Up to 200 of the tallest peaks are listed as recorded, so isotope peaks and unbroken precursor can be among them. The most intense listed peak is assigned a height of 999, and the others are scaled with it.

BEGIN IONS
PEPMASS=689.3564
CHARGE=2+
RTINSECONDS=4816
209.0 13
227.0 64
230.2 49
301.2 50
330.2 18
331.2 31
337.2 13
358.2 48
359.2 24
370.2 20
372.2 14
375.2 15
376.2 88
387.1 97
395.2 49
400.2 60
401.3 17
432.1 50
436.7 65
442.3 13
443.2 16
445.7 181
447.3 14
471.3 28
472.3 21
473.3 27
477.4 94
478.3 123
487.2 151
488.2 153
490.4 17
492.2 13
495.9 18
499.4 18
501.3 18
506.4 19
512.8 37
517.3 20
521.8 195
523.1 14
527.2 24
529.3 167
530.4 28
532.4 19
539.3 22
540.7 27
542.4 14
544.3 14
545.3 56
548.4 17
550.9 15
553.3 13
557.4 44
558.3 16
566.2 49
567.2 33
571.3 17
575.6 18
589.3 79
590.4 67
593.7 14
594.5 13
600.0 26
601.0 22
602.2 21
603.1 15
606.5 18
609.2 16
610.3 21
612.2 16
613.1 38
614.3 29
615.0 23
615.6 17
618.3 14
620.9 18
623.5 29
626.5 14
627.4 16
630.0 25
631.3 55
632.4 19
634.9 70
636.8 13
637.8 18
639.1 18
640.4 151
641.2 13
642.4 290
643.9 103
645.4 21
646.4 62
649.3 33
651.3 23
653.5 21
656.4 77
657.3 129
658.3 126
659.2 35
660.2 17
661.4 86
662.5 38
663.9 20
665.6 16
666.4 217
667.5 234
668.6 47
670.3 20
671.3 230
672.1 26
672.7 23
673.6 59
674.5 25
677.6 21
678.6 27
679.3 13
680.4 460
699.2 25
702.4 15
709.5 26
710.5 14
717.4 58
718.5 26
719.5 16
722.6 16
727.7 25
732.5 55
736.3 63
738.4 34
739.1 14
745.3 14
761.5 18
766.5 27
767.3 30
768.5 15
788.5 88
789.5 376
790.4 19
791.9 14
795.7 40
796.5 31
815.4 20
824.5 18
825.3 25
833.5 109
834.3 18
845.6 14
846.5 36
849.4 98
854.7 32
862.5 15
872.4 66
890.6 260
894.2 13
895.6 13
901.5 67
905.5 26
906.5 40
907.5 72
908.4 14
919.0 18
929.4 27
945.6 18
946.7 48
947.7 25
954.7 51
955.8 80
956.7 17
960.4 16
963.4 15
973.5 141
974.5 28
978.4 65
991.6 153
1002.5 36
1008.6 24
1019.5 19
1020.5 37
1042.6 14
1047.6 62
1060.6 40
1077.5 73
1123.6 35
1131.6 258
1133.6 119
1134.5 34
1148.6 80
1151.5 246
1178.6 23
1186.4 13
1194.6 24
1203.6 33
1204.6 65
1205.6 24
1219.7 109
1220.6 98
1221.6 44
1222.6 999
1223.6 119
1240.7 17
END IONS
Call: [+229.1629]-AVEIFTTC[+57.0215]AH (confidence 99%)
Modifications: a TMT 6/10/11-plex tag on the N-terminus and carbamidomethylation on C8
Elemental formula: C58[13C]4H97N14[15N]O18S
Precursor error: +1.5 ppm
Neutral mass: 1376.698 Da
Order not fixed by the main ion series: none
Fragment assignments: 227.0 -> y2 | 387.1 -> y3 | 488.2 -> y4 | 589.3 -> y5 | 736.3 -> y6 | 849.4 -> y7 | 978.4 -> y8 | 1077.5 -> y9 | 301.2 -> b1 | 400.2 -> b2 | 529.3 -> b3 | 642.4 -> b4 | 789.5 -> b5 | 890.6 -> b6 | 991.6 -> b7 | 1151.5 -> b8 | 1222.6 -> b9 | 872.4 -> b6-H2O | 973.5 -> b7-H2O | 1133.6 -> b8-H2O | 1204.6 -> b9-H2O | 680.4 -> parent-H2O 2+ | 401.3 -> b2 iso1 | 530.4 -> b3 iso1 | 790.4 -> b5 iso1 | 974.5 -> b7-H2O iso1 | 1134.5 -> b8-H2O iso1 | 1205.6 -> b9-H2O iso1 | 1223.6 -> b9 iso1

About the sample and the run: Species: Homo sapiens. Conditions of this sample: run type: fraction series; strain: Jurkat; material: cells; health: T-cell acute lymphoblastic leukemia cell line; time: 4 hours; tmt channels: vehicle (DMSO) x3, ALV1 1 µM, ALV2 1 µM; fraction: 1. The protease used was trypsin. Instrument: Orbitrap Fusion Lumos, CID. Expect fragment mass errors of up to 0.5 m/z.